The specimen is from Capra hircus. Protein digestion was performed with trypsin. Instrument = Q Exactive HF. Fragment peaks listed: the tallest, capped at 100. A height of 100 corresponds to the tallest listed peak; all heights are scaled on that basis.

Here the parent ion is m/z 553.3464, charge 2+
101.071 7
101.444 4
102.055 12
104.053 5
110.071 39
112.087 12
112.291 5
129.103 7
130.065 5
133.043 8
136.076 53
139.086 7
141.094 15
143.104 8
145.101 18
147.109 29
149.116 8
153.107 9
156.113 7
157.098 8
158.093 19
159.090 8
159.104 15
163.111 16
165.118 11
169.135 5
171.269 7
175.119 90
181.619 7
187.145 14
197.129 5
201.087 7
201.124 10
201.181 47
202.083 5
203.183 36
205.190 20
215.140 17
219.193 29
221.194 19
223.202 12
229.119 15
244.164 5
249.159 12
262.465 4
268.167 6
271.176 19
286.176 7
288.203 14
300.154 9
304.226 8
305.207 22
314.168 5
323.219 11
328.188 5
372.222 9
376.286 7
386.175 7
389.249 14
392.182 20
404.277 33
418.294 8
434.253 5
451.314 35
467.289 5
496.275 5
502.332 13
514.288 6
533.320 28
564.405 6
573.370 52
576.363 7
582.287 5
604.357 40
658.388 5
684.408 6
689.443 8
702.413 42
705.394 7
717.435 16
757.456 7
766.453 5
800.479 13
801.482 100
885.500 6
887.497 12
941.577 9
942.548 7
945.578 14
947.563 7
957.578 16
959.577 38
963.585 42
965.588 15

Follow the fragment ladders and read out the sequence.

The precursor's neutral mass is 1104.678 Da, given m/z 553.3464 and charge 2+.

From the C-terminus, the y series, with water plus one proton (19.018) as its origin:
y1 175.119: +156.101 = R
y2 288.203: +113.084 = L/I
y3 389.249: +101.046 = T
y4 502.332: +113.083 = L/I
y5 573.370: +71.038 = A
y6 702.413: +129.043 = E
MH+ exceeds the last y ion by 403.27, corresponding to V with the terminal +304.21

From the N-terminus, the b series, with one proton (1.007) as its origin:
b1 404.277: +403.270 = V with the terminal +304.21
b2 533.320: +129.043 = E
b3 604.357: +71.037 = A
b4 717.435: +113.078 = L/I
Subtract the last b ion from the whole peptide (MH+, less water): 370.24 = an unresolved gap

Peptide: (+304.21)-VEALTLR | calculated mass: 1104.681 Da. The ladders do not distinguish L from I.

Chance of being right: 0.99
Assignments: 175.119 is y1, 288.203 is y2, 389.249 is y3, 502.332 is y4, 573.370 is y5, 702.413 is y6, 404.277 is b1, 533.320 is b2, 604.357 is b3, 717.435 is b4, 158.093 is y1-NH3, 271.176 is y2-NH3, 372.222 is y3-NH3, 684.408 is y6-H2O, 800.479 is b5-H2O, 376.286 is a1, 576.363 is a3, 689.443 is a4, 286.176 is int ALT, 314.168 is int EAL, 102.055 is immonium E, 112.087 is immonium R-NH3